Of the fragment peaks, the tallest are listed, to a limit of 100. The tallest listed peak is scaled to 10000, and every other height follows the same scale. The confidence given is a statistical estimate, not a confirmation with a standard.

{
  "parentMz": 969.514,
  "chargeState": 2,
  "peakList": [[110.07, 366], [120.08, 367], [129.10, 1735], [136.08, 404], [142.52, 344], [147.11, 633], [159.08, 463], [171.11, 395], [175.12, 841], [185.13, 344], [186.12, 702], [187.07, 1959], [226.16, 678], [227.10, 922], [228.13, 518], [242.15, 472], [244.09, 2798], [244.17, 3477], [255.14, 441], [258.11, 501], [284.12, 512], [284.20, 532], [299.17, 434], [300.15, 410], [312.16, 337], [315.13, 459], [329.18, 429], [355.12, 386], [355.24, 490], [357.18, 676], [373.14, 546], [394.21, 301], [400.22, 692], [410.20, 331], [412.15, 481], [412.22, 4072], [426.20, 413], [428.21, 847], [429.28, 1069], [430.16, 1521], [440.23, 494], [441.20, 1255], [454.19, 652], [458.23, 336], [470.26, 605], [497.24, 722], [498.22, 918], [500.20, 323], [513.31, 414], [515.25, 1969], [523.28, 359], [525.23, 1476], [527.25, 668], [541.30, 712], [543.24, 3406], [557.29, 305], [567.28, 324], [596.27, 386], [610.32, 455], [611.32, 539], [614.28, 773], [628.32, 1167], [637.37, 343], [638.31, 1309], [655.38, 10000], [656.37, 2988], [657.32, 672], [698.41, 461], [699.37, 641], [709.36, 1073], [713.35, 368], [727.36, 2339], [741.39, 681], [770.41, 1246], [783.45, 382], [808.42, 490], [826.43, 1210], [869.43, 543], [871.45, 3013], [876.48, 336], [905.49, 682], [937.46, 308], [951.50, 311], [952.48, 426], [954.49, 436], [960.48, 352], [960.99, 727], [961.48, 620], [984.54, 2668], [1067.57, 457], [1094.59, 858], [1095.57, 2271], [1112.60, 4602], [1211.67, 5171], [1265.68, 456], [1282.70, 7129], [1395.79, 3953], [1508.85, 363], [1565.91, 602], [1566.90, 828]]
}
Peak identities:
* 147.11 = y_1 +K
* 244.17 = y_2 +P
* 429.28 = y_4 +GK
* 655.38 = y_6 +PE
* 770.41 = y_7 +D
* 871.45 = y_8 +T
* 984.54 = y_9 +I
* 1112.60 = y_10 +Q
* 1211.67 = y_11 +V
* 1282.70 = y_12 +A
* 1395.79 = y_13 +L
* 783.45 = y_15 2+ +GL
* 876.48 = y_17 2+ +GE
* 187.07 = b_2 +DA
* 244.09 = b_3 +G
* 373.14 = b_4 +E
* 430.16 = b_5 +G
* 543.24 = b_6 +L
* 727.36 = b_8 +LA
* 826.43 = b_9 +V
* 954.49 = b_10 +Q
* 1067.57 = b_11 +I
* 129.10 = y_1-H2O
* 226.16 = y_2-H2O
* 541.30 = y_5-NH3
* 637.37 = y_6-H2O
* 1094.59 = y_10-H2O
* 1095.57 = y_10-NH3
* 1265.68 = y_12-NH3
* 355.12 = b_4-H2O
* 412.15 = b_5-H2O
* 525.23 = b_6-H2O
* 638.31 = b_7-H2O
* 709.36 = b_8-H2O
* 808.42 = b_9-H2O
* 937.46 = b_10-NH3
* 159.08 = a_2
* 515.25 = a_6
* 699.37 = a_8
* 960.99 = parent-NH3 2+
* 171.11 = internal GL
* 185.13 = internal LA
* 186.12 = internal GK
* 227.10 = internal PE
* 228.13 = internal VQ
* 242.15 = internal QI
* 258.11 = internal AGE
* 284.12 = internal PEG
* 284.20 = internal GLL
* 299.17 = internal AVQ
* 300.15 = internal EGL
* 315.13 = internal AGEG
* 357.18 = internal GEGL
* 412.22 = internal PEGK
* 458.23 = internal QITD
Peptide call: DAGEGLLAVQITDPEGKPK
Match confidence: confident, 99%
Molecular formula: C84H140N22O30
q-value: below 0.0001
From protein: Filamin-A (FLNA, P21333)
Position in protein: 1574-1592
Precursor neutral mass: 1937.013 Da
Residues the ladder does not order: D1-A2, P14-E15, G16-K17

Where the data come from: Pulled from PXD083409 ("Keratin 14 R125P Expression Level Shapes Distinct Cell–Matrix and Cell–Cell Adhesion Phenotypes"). The sample under study is from Homo sapiens. Conditions of this sample: material: integrin adhesion complexes from keratinocytes; time: 72 h culture; extract: DTBP-crosslinked integrin adhesion complex isolation, in-gel trypsin digestion. The proteins underwent trypsin digestion. Spectra from Q Exactive HF.